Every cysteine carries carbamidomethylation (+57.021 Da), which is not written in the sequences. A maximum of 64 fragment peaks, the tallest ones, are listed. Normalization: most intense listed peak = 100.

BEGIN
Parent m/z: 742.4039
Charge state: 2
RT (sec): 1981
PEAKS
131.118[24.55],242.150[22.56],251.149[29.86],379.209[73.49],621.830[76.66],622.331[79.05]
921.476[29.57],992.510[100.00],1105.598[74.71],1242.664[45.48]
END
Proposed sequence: LQHLAEK(+114.04)FQQK
Assignment confidence: 0.75
Competing matches: LQHLAEKFQQK(+114.04), probability 0.10
From protein: Alpha-actinin-3 (Actn3, O88990)
Protein positions: 405-415
Taxon: Mus musculus
Observed mass: 1482.793 Da
Peak identities (best match): 921.48: y6, 992.51: y7, 1105.60: y8, 1242.66: y9, 621.83: y9++, 242.15: b2, 379.21: b3, 251.15: internal-HL, 622.33: y9++ isotope

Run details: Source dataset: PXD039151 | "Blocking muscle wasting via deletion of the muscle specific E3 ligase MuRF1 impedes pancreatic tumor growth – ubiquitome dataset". The sample was obtained from Mus musculus. Sample details: material: tibialis anterior muscle (pooled); extract: diGly (K-ε-GG) ubiquitin remnant peptide enrichment. Proteins were digested with trypsin. Recorded with HCD fragmentation (instrument: Orbitrap Fusion Lumos).